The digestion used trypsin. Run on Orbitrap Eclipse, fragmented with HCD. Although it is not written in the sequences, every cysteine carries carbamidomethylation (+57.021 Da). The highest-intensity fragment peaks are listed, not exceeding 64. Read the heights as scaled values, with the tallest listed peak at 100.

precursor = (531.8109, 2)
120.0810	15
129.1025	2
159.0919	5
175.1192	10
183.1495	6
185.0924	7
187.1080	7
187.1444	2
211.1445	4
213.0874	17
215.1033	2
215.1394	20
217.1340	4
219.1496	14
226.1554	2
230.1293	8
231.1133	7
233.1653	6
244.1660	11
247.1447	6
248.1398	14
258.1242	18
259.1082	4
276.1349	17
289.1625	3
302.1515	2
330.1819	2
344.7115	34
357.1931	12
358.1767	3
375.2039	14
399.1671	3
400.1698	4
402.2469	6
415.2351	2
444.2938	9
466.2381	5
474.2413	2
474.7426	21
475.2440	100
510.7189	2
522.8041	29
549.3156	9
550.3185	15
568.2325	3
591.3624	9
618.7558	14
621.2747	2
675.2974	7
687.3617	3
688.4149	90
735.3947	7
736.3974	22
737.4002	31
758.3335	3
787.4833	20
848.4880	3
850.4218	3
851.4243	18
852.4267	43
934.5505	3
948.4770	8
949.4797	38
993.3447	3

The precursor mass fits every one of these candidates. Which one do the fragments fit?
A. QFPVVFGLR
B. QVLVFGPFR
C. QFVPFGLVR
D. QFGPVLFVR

Option C: QFVPFGLVR.

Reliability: 0.99
Annotation:
imm(F) 120.0810
y1 175.1192
a2 248.1398
b2-H2O 258.1242
b2-NH3 259.1082
b2 276.1349
int. PFG 302.1515
y6²⁺ 344.7115
b3-H2O 357.1931
b3-NH3 358.1767
b3 375.2039
int. PFGL 415.2351
y4 444.2938
prec-H2O²⁺ 522.8041
y5 591.3624
y6 688.4149
y7 787.4833
y8 934.5505
Likely interfering peptide: IPDWFLNR, charge 2, m/z 530.78; its peaks: b2 211.1445, y2 289.1625, y3 402.2469, y4 549.3156, y5 735.3947, y6 850.4218